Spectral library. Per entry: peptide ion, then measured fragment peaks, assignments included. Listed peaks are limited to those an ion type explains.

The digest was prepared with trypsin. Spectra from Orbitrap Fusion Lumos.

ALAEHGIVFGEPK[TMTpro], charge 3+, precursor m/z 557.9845
110.071;107 [imm. H]
120.080;273 [imm. F]
205.097;87 [internal FG]
247.145;28 [internal VF]
274.690;859 [y2++]
305.214;110 [intact tag]
308.171;57 [internal HGI]
324.130;28 [internal EHG]
334.139;48 [internal FGE]
338.145;23 [internal AEH]
395.167;85 [internal AEHG]
407.241;22 [internal HGIV]
451.320;891 [y1]
494.273;45 [a5]
522.266;71 [b5]
548.373;1000 [y2]
551.292;43 [a6]
561.276;42 [b6-H2O]
579.287;314 [b6]
659.398;61 [y3-H2O]
664.376;144 [a7]
692.371;327 [b7]
734.441;25 [y4]
763.447;41 [a8]
791.440;268 [b8]
881.507;28 [y5]
938.516;29 [b9]
995.530;66 [b10]
1124.573;31 [b11]
P(correct): 0.99

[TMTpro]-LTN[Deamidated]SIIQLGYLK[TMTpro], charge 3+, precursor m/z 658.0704
136.075;217 [imm. Y]
242.149;190 [internal IQ]
305.214;70 [intact tag]
418.298;146 [b1]
451.319;936 [y1]
519.346;96 [b2]
564.403;469 [y2]
634.375;185 [b3]
693.414;42 [a4]
703.392;250 [b4-H2O]
721.404;527 [b4]
727.466;202 [y3]
766.476;54 [y4-H2O]
784.488;514 [y4]
806.494;178 [a5]
816.476;96 [b5-H2O]
834.487;1000 [b5]
897.574;179 [y5]
947.571;428 [b6]
1075.633;146 [b7]
P(correct): 0.99

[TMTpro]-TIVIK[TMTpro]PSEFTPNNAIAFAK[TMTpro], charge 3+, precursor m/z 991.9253
305.214;302 [intact tag]
326.146;165 [internal PNN]
397.181;167 [internal PNNA]
406.262;388 [b1]
451.320;897 [y1]
519.345;451 [b2]
522.356;876 [y2]
582.406;958 [b5++]
618.415;872 [b3]
669.427;864 [y3]
731.498;613 [b4]
738.966;374 [b8++]
739.466;404 [b8++ 13C]
740.461;1000 [y4]
812.503;443 [b9++]
853.551;460 [y5]
863.023;794 [b10++]
924.581;230 [y6]
986.254;322 [precursor-NH3+++]
1038.623;263 [y7]
1061.115;445 [b14++]
1117.655;239 [b15++]
1153.170;194 [b16++]
1163.802;429 [b5]
1249.721;733 [y9]
1725.041;226 [b10]
1810.982;272 [y14]
P(correct): 0.99